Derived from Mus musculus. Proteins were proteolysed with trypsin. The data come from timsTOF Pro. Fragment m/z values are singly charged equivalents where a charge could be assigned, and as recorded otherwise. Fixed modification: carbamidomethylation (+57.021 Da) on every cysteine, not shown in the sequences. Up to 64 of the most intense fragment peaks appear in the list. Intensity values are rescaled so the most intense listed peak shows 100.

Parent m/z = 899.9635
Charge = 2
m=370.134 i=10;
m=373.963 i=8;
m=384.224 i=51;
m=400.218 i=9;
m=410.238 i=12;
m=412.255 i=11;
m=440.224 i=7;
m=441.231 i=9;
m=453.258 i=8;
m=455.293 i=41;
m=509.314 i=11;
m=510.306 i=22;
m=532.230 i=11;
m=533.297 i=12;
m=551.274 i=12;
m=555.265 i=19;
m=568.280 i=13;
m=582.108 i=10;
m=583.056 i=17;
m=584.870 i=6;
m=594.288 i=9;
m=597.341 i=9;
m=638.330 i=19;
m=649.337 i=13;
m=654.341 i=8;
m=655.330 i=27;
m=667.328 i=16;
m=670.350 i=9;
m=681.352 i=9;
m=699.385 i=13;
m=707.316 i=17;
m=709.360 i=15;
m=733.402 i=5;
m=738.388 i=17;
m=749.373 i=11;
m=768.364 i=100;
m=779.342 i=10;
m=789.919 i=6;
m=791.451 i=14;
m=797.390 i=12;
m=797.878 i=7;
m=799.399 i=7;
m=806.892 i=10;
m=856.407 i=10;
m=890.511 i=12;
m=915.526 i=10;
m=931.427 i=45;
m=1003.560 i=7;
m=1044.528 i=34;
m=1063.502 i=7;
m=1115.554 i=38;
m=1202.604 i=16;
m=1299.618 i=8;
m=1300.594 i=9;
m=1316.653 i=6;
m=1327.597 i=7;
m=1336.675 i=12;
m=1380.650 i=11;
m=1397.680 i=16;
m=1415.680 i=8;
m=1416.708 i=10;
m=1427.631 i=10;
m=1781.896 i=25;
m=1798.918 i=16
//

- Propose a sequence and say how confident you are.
  VAGGVVNSALYNVDAGHR
Confidence: 99%

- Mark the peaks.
  * 384.224 = b(5)
* 400.218 = int(VVNS)
* 555.265 = y(5)
* 597.341 = b(7)
* 654.341 = y(6)
* 667.328 = b(8)-NH3
* 738.388 = b(9)-NH3
* 749.373 = y(14)-NH3 2+
* 768.364 = y(7)
* 931.427 = y(8)
* 1044.528 = y(9)
* 1115.554 = y(10)
* 1202.604 = y(11)
* 1299.618 = y(12)-NH3
* 1316.653 = y(12)
* 1397.680 = y(13)-H2O
* 1415.680 = y(13)
* 1798.918 = p

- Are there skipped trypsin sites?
  Missed cleavages: none.

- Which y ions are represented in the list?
  y5, y6, y7, y8, y9, y10, y11, y12 and y13.

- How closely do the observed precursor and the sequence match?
  The calculated m/z equals 899.9634; accordingly, the error equals +0.1 ppm.

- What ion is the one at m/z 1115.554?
  The peak at m/z 1115.554 comes from y(10), that is, the last 10 residues (ALYNVDAGHR), charge 1+.